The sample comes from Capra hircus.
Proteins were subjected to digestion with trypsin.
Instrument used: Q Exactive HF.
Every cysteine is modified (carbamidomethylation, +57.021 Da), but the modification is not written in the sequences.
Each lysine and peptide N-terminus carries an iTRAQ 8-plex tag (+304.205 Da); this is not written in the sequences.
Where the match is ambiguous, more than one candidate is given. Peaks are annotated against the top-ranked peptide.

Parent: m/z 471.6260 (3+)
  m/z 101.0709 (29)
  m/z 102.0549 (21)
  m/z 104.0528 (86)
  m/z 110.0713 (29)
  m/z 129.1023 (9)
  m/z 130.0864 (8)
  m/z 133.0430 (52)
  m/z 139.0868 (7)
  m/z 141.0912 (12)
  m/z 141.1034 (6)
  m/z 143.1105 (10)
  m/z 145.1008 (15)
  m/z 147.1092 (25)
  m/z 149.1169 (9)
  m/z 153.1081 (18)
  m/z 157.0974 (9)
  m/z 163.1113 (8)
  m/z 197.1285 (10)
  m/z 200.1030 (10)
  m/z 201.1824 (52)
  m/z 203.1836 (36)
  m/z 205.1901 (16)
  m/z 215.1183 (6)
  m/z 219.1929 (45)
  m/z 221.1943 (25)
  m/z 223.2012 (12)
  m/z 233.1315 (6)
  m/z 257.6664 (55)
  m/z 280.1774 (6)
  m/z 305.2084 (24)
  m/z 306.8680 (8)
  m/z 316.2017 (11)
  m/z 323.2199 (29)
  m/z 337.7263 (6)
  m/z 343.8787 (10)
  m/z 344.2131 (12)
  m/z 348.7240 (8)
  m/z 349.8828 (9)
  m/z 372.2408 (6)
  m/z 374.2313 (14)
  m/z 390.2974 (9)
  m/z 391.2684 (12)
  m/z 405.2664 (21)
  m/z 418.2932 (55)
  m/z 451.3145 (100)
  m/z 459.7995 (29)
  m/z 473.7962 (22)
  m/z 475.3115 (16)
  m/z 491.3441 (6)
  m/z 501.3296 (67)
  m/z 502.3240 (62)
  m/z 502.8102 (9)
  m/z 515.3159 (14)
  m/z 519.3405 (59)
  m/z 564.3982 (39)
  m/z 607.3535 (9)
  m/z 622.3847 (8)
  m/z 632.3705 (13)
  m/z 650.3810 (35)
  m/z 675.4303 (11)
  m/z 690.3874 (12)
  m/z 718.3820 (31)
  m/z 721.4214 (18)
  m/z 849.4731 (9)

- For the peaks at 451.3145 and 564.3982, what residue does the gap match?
  The step is 113.0837; leucine or isoleucine (L/I) has residue mass 113.0841 and matches it.

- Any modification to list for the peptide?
  Nope.

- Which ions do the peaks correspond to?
  y1 (451.3145), y2 (564.3982), b1 (418.2932), b2 (519.3405), b3 (650.3810), b4 (721.4214), b5 (849.4731), y3-NH3 (675.4303), b2-H2O (501.3296), b3-H2O (632.3705), a1 (390.2974), a2 (491.3441), a3 (622.3847), imm Q (101.0709), imm M (104.0528), cleaved tag (305.2084)

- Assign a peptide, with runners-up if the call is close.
  LTMAQLK (very strong)

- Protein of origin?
  Signal recognition particle subunit SRP72 (A0A8C2P621), residues 377 to 383; it is shared, with other genes numbering 2.